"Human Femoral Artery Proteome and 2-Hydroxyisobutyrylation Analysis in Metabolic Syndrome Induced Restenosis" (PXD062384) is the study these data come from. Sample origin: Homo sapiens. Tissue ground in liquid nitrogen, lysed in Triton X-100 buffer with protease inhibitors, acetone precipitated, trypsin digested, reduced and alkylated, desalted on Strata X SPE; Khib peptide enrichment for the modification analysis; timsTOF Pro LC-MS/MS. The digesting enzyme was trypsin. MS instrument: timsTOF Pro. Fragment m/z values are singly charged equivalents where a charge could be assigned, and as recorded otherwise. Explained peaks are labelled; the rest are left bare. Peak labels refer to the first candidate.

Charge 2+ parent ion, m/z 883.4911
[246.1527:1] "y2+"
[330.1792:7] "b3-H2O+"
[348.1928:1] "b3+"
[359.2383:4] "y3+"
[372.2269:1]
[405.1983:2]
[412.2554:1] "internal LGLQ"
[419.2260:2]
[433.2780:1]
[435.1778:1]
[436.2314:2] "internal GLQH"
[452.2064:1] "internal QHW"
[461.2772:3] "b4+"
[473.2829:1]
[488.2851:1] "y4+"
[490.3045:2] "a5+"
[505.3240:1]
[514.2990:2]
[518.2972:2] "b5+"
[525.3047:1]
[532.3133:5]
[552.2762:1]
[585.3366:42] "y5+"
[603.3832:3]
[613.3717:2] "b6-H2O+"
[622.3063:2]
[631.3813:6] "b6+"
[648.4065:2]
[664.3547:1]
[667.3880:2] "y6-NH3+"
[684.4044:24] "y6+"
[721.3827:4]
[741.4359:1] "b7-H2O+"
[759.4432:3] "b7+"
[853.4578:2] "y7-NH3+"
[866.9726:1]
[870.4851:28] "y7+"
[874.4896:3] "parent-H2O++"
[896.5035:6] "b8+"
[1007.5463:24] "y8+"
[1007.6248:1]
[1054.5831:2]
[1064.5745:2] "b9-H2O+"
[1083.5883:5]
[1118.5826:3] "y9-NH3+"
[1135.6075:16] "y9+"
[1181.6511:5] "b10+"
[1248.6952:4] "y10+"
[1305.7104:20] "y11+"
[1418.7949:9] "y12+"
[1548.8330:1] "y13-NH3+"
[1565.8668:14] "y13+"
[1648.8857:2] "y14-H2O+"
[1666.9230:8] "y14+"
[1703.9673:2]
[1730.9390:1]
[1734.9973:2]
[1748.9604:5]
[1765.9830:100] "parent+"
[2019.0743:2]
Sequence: VTFLGLQHWVPELAR (0.99)
Calculated mass: 1764.9675 Da
Mass error: +0.1 ppm
Share of listed intensity explained: 87%
Protein: Lactadherin (MFGE8, Q08431)
Position in protein: 93-107
Neutral mass: 1764.968 Da